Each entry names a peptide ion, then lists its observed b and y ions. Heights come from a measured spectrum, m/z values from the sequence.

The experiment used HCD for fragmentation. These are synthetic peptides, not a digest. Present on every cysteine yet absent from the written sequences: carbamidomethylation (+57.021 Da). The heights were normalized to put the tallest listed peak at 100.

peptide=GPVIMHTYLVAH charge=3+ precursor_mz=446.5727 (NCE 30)
155.081 73 b2
156.077 100 y1
220.137 10 y4^2
227.114 45 y2
254.150 18 b3
318.170 2 b6^2
326.182 12 y3
420.722 51 y7^2
439.266 15 y4
486.242 32 y8^2
542.784 32 y9^2
592.318 31 y10^2
602.330 19 y5
640.845 3 y11^2
703.377 26 y6
840.436 22 y7
971.477 11 y8

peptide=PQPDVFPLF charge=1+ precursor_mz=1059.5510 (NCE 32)
226.119 100 b2
279.170 6 y2
323.171 4 b3
376.223 57 y3
438.198 24 b4
523.292 32 y4
537.267 35 b5
684.335 40 b6
781.388 4 b7
834.440 20 y7
894.472 4 b8

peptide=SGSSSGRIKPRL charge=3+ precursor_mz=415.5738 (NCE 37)
145.061 48 b2
232.093 4 b3
288.203 2 y2
385.256 22 y3
420.282 11 y7^2
463.798 39 y8^2
507.314 62 y9^2
513.351 16 y4
550.830 93 y10^2
579.341 100 y11^2
626.435 16 y5

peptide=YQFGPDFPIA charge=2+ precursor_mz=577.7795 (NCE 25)
203.139 7 y2
292.129 14 b2
300.192 35 y3
439.198 5 b3
447.260 5 y4
496.219 4 b4
708.299 16 b6
716.361 5 y7
855.367 100 b7
863.430 3 y8
952.420 10 b8
1065.504 3 b9

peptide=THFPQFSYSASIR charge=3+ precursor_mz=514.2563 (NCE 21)
175.119 2 y1
239.114 6 b2
267.156 9 y5^2
288.203 2 y2
306.150 16 b5^2
348.687 17 y6^2
375.235 22 y3
379.685 12 b6^2
386.182 11 b3
392.203 6 y7^2
423.201 29 b7^2
446.272 37 y4
465.738 6 y8^2
504.732 7 b8^2
533.304 100 y5
548.248 9 b9^2
578.293 1 y10^2
611.294 40 b5
651.828 3 y11^2
696.367 59 y6
758.362 20 b6
783.400 30 y7
845.394 16 b7
930.468 9 y8
1008.457 4 b8

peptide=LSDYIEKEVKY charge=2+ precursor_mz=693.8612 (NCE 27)
182.081 27 y1
201.123 37 b2
310.176 81 y2
316.150 63 b3
409.245 28 y3
454.758 5 y7^2
479.214 50 b4
489.743 4 b8^2
536.290 30 y8^2
538.287 12 y4
539.277 3 b9^2
592.298 18 b5
593.803 38 y9^2
603.324 22 b10^2
637.319 81 y10^2
666.382 33 y5
721.340 13 b6
795.425 71 y6
849.435 11 b7
908.509 57 y7
978.478 67 b8
1071.572 31 y8
1077.546 100 b9
1186.599 38 y9
1205.641 4 b10
1273.631 27 y10